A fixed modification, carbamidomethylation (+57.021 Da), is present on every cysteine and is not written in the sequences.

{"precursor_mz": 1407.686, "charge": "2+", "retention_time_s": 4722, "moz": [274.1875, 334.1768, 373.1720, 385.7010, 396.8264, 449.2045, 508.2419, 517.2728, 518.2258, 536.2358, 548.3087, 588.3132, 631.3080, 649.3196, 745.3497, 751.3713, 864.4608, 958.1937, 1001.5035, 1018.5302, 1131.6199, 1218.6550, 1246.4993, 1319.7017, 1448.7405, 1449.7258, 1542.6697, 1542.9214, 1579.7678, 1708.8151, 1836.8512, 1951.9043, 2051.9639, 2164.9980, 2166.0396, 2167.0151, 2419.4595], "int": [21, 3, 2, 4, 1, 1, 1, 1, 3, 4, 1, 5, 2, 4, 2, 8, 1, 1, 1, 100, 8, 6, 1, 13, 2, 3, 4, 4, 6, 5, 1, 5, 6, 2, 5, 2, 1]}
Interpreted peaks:
ion	m/z
y2	274.1875
int. IGY	334.1768
b4	373.1720
a5	508.2419
y5	517.2728
b5-H2O	518.2258
b5	536.2358
y6	588.3132
b6-H2O	631.3080
b6	649.3196
y7	751.3713
y8	864.4608
y10-NH3	1001.5035
y10	1018.5302
y11	1131.6199
y12	1218.6550
y13	1319.7017
y14	1448.7405
y15	1579.7678
y16	1708.8151
y18	1951.9043
y20	2166.0396
Best candidate: DSIGYIITNEEMETSIPGLYAAGDVR [0.99]
Modified residues: none
Elemental formula: C122H192N30O44S
Calculated mass: 2813.3429 Da
Explained intensity: 85%
Cleavages seen: 16 of 25
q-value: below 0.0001
Protein match: Thioredoxin reductase (trxB, A0A0B7GWQ5)
Residues whose order the peaks leave open: D1-G4, I7-T8, N9-E10, P17-G18, A22-D24, V25-R26

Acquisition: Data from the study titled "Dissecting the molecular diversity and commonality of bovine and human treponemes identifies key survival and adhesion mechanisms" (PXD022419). Sample conditions: organism: Treponema phagedenis; material: cell pellet. Protease for the digest: trypsin. Instrument of acquisition: Q Exactive.